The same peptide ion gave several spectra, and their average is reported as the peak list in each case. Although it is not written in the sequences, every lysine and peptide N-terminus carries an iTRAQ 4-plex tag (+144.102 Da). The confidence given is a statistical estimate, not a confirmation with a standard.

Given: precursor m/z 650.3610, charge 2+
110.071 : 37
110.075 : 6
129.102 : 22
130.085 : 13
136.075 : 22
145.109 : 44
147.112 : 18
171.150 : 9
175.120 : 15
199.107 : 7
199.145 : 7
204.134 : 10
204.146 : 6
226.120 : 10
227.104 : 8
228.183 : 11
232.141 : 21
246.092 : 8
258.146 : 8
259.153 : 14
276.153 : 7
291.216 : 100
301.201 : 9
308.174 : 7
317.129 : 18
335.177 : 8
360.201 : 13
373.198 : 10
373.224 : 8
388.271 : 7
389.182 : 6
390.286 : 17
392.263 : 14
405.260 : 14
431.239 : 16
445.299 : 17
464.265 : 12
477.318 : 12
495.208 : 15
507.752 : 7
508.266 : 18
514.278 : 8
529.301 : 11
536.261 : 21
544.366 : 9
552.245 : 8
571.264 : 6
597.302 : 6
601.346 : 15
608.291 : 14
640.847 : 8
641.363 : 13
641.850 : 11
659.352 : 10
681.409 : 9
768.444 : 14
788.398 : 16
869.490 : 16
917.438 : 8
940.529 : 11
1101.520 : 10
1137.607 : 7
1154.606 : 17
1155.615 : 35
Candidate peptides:
1) SQATSGFSVK (0.99)
Chemical formula: C51[13C]6H94N14[15N]2O18
Calculated mass: 1298.7074 Da
Backbone bonds with an ion: 8 of 9
Residues whose order the peaks leave open: G6-F7
Ions assigned: 291.216 (y1), 390.286 (y2), 477.318 (y3), 681.409 (y5), 768.444 (y6), 869.490 (y7), 940.529 (y8), 232.141 (b1), 360.201 (b2), 431.239 (b3), 514.278 (b4-H2O), 204.146 (a1), 641.363 (precursor-H2O^2), 641.850 (precursor-NH3^2), 145.109 (whole tag)

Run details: The analysed material came from Plasmodium falciparum. Fragmentation mode: HCD.